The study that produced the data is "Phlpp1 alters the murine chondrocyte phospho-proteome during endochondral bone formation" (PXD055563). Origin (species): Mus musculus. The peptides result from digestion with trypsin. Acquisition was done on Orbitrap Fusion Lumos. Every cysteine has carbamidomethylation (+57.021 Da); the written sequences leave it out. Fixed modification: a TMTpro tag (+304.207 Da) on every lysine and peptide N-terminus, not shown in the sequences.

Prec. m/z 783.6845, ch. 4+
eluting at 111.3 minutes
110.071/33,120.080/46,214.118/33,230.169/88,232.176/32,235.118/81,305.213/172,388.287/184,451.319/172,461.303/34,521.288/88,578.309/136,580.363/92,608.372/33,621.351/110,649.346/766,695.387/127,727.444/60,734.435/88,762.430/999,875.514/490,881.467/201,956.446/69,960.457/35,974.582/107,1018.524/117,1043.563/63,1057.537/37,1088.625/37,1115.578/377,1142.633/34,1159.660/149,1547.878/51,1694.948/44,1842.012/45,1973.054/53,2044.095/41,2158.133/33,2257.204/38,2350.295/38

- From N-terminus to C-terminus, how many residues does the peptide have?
  Peptide length = 19 residues.

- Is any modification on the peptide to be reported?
  No.

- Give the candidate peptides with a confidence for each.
  1. TDGALLVNAMFFKPHWDEK (very strong)

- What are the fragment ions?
  762.430,b5
649.346,b4
875.514,b6
1115.578,y6
881.467,y4
305.213,whole tag
451.319,y1
1159.660,b9
578.309,b3
695.387,y3
1018.524,y5
621.351,a4
974.582,b7
580.363,y2
734.435,a5
521.288,b2
235.118,PH internal
727.444,FFK internal
1973.054,y10
1547.878,y7
120.080,imm F
1842.012,y9
1694.948,y8
2044.095,y11
2257.204,y13
1088.625,b8
1142.633,b9-NH3
214.118,VN internal
2158.133,y12
110.071,imm H

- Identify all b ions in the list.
  b2, b3, b4, b5, b6, b7, b8 and b9.

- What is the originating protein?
  Serpin H1 (Serpinh1, P19324), residues 194 to 212.